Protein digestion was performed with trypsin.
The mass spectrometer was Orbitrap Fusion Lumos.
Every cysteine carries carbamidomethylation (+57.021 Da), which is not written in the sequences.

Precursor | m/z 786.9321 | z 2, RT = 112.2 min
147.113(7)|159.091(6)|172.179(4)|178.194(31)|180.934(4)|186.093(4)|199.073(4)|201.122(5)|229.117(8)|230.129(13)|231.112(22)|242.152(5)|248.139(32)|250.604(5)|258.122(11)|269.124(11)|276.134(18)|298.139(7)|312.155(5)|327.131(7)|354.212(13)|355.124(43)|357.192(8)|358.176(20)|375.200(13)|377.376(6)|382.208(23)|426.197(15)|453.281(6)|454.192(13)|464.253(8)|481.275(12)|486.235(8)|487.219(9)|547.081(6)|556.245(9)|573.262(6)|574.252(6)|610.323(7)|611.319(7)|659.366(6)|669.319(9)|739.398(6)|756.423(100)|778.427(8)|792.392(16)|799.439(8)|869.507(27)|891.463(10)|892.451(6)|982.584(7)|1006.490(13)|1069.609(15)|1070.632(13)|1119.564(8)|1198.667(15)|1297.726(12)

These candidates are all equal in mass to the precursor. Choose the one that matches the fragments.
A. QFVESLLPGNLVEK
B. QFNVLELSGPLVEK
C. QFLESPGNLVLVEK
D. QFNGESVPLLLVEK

A: QFVESLLPGNLVEK.

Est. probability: 99%
Fragment ions:
756.42 → y7
248.14 → a2
869.51 → y8
382.21 → int. LPGN
358.18 → b3-NH3
276.13 → b2
1069.61 → y10
1198.67 → b11
375.20 → b3
481.28 → int. PGNLV
1297.73 → b12
269.12 → int. PGN
258.12 → b2-H2O
487.22 → b4-NH3
357.19 → b3-H2O
778.43 → precursor-NH3^2
229.12 → int. VE
799.44 → b7-H2O
486.24 → b4-H2O
982.58 → y9
147.11 → y1
574.25 → b5-NH3
573.26 → b5-H2O
739.40 → y7-NH3
659.37 → y6
201.12 → int. SL